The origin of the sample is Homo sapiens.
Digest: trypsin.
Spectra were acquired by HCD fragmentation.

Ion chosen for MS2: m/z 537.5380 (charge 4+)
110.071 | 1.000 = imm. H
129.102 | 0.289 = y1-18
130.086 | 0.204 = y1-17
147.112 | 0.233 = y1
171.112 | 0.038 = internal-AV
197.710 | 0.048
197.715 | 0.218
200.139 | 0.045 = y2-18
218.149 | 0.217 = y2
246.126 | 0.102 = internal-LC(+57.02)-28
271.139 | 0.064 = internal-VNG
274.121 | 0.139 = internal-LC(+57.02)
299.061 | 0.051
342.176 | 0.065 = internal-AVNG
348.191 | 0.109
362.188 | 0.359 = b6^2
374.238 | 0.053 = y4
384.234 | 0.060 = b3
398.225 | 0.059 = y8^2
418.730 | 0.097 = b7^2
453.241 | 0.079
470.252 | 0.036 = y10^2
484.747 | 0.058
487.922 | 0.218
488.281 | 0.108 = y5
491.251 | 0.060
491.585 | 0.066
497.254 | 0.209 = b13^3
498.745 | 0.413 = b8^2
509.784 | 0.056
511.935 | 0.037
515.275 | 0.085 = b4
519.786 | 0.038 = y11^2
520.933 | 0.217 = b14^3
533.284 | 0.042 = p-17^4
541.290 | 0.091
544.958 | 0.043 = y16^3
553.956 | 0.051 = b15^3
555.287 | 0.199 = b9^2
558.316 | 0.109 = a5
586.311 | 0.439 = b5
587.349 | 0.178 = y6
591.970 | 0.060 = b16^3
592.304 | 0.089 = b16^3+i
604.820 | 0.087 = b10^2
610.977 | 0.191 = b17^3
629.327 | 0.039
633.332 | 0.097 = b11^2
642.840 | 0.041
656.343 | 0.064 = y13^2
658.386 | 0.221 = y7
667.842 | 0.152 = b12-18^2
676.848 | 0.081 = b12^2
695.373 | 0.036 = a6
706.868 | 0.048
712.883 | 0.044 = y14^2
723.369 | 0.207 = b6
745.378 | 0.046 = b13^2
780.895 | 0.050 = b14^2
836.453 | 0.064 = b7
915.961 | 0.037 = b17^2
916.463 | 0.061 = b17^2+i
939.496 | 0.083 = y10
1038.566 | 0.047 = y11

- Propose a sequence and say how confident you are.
  RINMAHLC(+57.02)IVGSHAVNGVAK 99%

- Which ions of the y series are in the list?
  y1, y2, y4, y5, y6, y7, y8, y10, y11, y13, y14 and y16.

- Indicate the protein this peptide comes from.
  Glycogen phosphorylase, liver form (PYGL, P06737), residues 439 to 458.

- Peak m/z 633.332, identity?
  m/z 633.332 corresponds to b11^2, i.e. the first 11 residues (RINMAHLCIVG), charge 2+.